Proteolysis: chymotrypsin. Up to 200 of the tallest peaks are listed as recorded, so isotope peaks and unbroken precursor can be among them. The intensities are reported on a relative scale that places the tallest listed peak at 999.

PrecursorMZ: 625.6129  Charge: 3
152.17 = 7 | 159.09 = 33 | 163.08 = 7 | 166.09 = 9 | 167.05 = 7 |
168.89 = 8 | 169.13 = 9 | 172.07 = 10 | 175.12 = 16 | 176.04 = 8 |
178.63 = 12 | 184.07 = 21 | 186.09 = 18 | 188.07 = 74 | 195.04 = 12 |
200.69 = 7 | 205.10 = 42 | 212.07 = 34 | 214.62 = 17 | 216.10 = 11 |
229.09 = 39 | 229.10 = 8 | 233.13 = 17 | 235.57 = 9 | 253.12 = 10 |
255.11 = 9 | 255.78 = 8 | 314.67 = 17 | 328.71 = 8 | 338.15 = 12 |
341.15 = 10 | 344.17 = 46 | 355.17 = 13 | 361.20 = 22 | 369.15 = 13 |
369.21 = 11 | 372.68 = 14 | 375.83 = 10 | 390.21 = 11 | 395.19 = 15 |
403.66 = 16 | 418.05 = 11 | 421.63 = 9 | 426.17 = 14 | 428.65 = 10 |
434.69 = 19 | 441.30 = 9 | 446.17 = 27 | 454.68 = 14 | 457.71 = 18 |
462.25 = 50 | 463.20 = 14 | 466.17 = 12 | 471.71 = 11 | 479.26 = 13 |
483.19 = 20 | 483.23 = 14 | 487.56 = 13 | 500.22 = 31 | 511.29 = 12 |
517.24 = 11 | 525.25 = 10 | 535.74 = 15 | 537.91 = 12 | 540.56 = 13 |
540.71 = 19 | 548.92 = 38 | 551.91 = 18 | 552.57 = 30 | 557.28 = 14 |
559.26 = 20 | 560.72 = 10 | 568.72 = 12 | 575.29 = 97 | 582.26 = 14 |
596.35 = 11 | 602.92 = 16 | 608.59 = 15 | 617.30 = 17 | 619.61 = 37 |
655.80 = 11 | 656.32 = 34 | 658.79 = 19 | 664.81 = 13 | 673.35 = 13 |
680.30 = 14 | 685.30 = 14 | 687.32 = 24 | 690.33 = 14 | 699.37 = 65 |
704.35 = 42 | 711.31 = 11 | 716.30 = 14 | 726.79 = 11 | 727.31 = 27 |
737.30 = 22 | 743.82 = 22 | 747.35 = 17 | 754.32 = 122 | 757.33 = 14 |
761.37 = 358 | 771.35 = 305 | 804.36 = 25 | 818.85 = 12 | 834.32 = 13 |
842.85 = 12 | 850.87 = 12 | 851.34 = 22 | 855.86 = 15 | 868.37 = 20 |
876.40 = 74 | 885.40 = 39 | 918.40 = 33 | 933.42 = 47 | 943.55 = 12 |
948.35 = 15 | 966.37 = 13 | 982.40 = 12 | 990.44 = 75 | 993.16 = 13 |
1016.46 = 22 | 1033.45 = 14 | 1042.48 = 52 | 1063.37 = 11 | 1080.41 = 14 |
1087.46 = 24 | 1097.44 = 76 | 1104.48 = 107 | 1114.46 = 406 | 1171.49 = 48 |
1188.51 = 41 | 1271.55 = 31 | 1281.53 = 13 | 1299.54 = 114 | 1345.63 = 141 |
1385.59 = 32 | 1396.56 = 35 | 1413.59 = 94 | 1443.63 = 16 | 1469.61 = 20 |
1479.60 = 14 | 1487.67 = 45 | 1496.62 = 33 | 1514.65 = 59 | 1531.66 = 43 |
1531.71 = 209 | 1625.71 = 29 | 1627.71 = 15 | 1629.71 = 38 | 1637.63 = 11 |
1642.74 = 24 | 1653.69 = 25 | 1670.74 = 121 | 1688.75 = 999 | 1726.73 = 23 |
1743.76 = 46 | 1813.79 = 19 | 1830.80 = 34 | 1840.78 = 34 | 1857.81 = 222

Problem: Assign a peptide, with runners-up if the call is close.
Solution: NNDRRDNGGDGQNTRW
Confidence: 0.99
Runners-up: none

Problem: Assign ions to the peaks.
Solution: 159.09: imm W, 172.07: NG internal, 186.09: GQ internal, 205.10: y1, 212.07: b2-NH3, 216.10: NT internal, 229.09: b2, 344.17: y2-NH3, 361.20: y2, 372.68: y6-NH3^2+, 434.69: b7-NH3^2+, 462.25: y3, 463.20: b8-NH3^2+, 471.71: b8^2+, 483.19: b4-NH3, 500.22: b4, 559.26: y4-NH3, 619.61: parent-H2O^3+, 656.32: b5, 687.32: y5-NH3, 704.35: y5, 754.32: b6-NH3, 761.37: y6, 771.35: b6, 868.37: b7-NH3, 876.40: y7, 885.40: b7, 933.42: y8, 982.40: b9-NH3, 990.44: y9, 1087.46: y10-NH3, 1097.44: b10-NH3, 1104.48: y10, 1114.46: b10, 1171.49: b11, 1271.55: a12, 1281.53: b12-H2O, 1299.54: b12, 1385.59: a13, 1396.56: b13-NH3, 1413.59: b13, 1496.62: b14-H2O, 1531.71: y13, 1629.71: y14-NH3, 1642.74: a15, 1670.74: b15, 1743.76: y15-NH3

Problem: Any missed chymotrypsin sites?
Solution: No missed cleavages.